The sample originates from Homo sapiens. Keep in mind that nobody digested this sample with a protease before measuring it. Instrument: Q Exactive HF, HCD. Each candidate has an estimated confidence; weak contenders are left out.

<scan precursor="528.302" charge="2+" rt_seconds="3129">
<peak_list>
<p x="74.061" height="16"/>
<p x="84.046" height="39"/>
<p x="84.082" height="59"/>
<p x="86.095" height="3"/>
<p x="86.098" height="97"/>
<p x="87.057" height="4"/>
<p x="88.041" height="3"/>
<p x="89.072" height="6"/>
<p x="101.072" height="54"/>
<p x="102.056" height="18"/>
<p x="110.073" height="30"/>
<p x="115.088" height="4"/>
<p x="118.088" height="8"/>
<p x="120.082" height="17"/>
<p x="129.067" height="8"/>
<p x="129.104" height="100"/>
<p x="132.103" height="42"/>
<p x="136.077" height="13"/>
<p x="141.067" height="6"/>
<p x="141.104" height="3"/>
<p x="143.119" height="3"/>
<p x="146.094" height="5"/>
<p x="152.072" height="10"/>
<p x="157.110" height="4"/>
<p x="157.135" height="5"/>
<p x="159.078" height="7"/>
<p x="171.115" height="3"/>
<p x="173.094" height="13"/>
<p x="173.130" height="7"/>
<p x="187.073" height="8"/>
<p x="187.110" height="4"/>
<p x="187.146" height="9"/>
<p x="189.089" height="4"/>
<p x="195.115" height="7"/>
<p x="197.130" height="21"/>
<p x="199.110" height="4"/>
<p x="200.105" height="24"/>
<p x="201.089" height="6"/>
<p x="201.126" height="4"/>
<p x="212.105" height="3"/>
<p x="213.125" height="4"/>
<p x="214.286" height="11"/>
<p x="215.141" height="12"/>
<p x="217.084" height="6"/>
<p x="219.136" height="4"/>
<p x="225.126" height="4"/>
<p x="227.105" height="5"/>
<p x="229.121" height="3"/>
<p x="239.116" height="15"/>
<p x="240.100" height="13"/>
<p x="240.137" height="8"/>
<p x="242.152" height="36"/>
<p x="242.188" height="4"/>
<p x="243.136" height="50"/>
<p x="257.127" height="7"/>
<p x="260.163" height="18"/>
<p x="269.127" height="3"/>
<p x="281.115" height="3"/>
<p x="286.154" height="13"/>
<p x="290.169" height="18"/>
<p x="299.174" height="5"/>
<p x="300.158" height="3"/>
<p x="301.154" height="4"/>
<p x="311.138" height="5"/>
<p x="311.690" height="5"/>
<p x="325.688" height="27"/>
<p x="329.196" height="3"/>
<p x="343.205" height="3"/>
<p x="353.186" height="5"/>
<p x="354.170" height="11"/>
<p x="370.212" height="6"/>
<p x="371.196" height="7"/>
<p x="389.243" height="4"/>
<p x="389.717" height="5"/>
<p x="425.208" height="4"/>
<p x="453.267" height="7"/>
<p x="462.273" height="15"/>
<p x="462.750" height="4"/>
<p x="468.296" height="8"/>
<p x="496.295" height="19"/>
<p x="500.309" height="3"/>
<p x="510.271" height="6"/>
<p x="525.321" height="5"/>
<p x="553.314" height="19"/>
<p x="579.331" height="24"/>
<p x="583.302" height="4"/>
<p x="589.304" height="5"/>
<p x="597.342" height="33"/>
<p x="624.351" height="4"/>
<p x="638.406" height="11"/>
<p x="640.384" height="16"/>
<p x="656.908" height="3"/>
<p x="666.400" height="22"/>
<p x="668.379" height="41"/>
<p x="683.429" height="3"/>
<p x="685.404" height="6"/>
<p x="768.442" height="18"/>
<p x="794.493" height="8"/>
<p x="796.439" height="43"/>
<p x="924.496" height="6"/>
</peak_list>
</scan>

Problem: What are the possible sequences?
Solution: REPLTAQQL, 0.99

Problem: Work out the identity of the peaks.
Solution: y1 (132.103); y2 (260.163); b2 (286.154); b4 (496.295); b5 (597.342); b5++ (299.174); b6 (668.379); b7 (796.439); b8 (924.496); b8++ (462.750); y2-H2O (242.152); y2-NH3 (243.136); y3-H2O (370.212); y3-NH3 (371.196); b2-NH3 (269.127); b4-NH3++ (240.137); b5-H2O (579.331); b5-H2O++ (290.169); b6-H2O++ (325.688); b7-H2O++ (389.717); a4 (468.296); a6 (640.384); a7 (768.442); int. TAQ (301.154); imm(T) (74.061); imm(E-H2O) (84.046); imm(L/I) (86.098); imm(Q) (101.072); imm(E) (102.056)

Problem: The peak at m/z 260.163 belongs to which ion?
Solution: What appears at m/z 260.163 is y2, namely the last 2 residues (QL), charge 1+.

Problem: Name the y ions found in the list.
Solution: y1 and y2.

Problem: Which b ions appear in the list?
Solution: b2, b4, b5, b6, b7 and b8.